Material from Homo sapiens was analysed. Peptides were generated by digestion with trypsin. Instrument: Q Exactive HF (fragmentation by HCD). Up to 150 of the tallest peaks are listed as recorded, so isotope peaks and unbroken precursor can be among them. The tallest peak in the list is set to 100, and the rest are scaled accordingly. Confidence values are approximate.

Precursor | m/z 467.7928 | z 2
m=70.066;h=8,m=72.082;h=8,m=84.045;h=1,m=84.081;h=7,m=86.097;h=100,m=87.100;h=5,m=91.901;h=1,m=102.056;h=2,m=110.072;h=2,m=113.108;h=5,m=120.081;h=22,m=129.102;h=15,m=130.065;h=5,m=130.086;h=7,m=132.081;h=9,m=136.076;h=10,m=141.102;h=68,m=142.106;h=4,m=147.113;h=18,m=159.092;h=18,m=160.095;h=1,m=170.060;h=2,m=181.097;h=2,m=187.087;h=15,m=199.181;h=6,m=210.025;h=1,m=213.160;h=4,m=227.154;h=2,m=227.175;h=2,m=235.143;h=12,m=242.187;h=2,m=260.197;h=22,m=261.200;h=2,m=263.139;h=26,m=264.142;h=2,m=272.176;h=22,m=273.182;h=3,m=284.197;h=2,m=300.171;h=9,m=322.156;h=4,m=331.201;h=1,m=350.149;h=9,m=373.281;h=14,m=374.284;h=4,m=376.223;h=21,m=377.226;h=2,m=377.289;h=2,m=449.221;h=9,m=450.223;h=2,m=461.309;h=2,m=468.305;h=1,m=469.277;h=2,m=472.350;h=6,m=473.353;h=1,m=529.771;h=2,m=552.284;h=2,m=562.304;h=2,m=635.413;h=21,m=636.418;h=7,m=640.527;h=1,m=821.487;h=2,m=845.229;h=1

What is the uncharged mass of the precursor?
Evaluating 2 × (m/z − 1.00728) gives 933.571 Da.

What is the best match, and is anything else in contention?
{"LWYVLLK": "99%"}

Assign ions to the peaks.
72.082 is imm(V); 84.081 is imm(K-NH3); 86.097 is imm(L/I); 87.100 is imm(L/I) iso1; 129.102 is y1-H2O+; 130.086 is y1-NH3+; 136.076 is imm(Y); 147.113 is y1+; 159.092 is imm(W); 160.095 is imm(W) iso1; 199.181 is int(LL-CO); 213.160 is int(VL); 227.175 is int(LL); 235.143 is int(YV-CO); 242.187 is y2-H2O+; 260.197 is y2+; 261.200 is y2+ iso1; 263.139 is int(YV); 264.142 is int(YV) iso1; 272.176 is a2+; 273.182 is a2+ iso1; 300.171 is b2+; 322.156 is int(WY-CO); 350.149 is int(WY); 373.281 is y3+; 374.284 is y3+ iso1; 376.223 is int(YVL); 377.226 is int(YVL) iso1; 449.221 is int(WYV); 450.223 is int(WYV) iso1; 472.350 is y4+; 473.353 is y4+ iso1; 562.304 is b4+; 635.413 is y5+; 636.418 is y5+ iso1; 821.487 is y6+

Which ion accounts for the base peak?
The ion imm(L/I) accounts for m/z 86.097: the immonium ion of leucine or isoleucine.

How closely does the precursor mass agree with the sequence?
The theoretical m/z is 467.7917, which gives an error of +2.4 ppm.

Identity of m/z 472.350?
Peak at m/z 472.350, assigned y4+: the last 4 residues (VLLK), charge 1+.

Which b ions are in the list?
b2 and b4.